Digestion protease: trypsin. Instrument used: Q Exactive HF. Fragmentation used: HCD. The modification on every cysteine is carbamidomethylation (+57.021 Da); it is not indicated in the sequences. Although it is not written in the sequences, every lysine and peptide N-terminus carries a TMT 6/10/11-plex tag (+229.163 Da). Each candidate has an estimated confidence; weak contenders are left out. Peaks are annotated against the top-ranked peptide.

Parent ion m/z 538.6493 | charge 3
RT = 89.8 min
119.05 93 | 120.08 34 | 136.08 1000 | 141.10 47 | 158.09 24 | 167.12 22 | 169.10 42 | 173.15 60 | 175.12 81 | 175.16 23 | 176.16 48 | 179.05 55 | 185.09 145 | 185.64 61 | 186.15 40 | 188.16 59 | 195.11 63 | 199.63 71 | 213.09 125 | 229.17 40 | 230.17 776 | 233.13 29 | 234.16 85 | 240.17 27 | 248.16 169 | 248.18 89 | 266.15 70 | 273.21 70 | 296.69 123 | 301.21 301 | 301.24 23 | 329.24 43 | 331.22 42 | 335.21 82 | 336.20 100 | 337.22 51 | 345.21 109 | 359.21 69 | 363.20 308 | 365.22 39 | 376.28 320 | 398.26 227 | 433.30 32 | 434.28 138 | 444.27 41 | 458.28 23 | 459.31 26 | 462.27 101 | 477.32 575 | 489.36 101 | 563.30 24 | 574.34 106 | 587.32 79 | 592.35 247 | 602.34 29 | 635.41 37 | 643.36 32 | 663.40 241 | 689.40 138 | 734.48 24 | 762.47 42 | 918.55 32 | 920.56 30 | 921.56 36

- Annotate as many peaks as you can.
  376.28 y1 +K | 477.32 y2 +T | 592.35 y3 +D | 689.40 y4 +P | 345.21 y4 2+ | 301.21 b1 +A | 398.26 b2 +P | 663.40 b5 +PPA | 762.47 b6 +V | 459.31 y2-H2O | 574.34 y3-H2O | 336.20 y4-H2O 2+ | 273.21 a1 | 635.41 a5 | 734.48 a6 | 141.10 internal-PA-CO | 167.12 internal-PP-CO | 169.10 internal-PA | 185.09 internal-PD-CO | 195.11 internal-PP | 213.09 internal-PD | 266.15 internal-PPA | 363.20 internal-PPPA | 365.22 internal-PPAV | 462.27 internal-PPPAV | 136.08 imm Y | 230.17 tag ion

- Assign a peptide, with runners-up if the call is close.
  APPPAVYPDTK
P(correct): 99%
Competing matches: nothing close

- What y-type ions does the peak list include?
  y1, y2, y3 and y4.

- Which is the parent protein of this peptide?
  Alpha subunit of succinate-CoA ligase (EMIHUDRAFT_417649, R1FPQ8), residues 41 to 51; the same sequence is also encoded elsewhere (other genes: 1).